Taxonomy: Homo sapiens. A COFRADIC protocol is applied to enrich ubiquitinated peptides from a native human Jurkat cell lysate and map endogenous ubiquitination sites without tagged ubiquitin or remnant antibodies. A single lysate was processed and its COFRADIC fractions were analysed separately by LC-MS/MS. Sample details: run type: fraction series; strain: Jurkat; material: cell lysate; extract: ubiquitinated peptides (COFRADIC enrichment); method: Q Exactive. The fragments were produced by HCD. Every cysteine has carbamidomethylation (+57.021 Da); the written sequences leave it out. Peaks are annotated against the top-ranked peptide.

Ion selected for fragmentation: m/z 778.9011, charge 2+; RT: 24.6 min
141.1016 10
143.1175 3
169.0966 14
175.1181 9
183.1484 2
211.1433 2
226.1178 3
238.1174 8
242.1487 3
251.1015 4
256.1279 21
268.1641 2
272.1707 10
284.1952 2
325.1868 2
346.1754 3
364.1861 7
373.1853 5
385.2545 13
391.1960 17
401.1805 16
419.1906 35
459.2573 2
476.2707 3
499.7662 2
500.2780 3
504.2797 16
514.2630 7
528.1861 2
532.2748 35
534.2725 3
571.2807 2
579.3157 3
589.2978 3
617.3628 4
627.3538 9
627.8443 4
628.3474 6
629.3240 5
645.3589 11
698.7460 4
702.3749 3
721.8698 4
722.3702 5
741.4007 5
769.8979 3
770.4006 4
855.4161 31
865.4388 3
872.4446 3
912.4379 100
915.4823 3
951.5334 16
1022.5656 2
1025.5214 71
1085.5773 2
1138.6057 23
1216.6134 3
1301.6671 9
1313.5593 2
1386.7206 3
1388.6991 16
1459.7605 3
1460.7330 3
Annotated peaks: 141.10 a2 | 169.10 b2 | 175.12 y1 | 183.15 LP-CO internal | 211.14 LP internal | 238.12 b3-H2O | 251.10 SY internal | 256.13 b3 | 268.16 IGP internal | 272.17 y2 | 284.20 IIG internal | 346.18 SYI-H2O internal | 364.19 SYI internal | 385.25 y3 | 391.20 a4 | 401.18 b4-H2O | 419.19 b4 | 500.28 y4 | 504.28 a5 | 514.26 b5-H2O | 532.27 b5 | 617.36 a6 | 629.32 y5 | 645.36 b6 | 702.37 b7 | 769.90 prec-H2O++ | 770.40 prec-H2O++ 13C | 855.42 y7 | 912.44 y8 | 1025.52 y9 | 1138.61 y10 | 1301.67 y11 | 1388.70 y12
Possible peptides:
#1 PASYIIGPEEDLPR	99%
Mods: none | Molecular formula: C70H109N17O23 | Bond coverage: 11 of 13 | Protein's organism: Homo sapiens | Precursor neutral mass: 1555.788 Da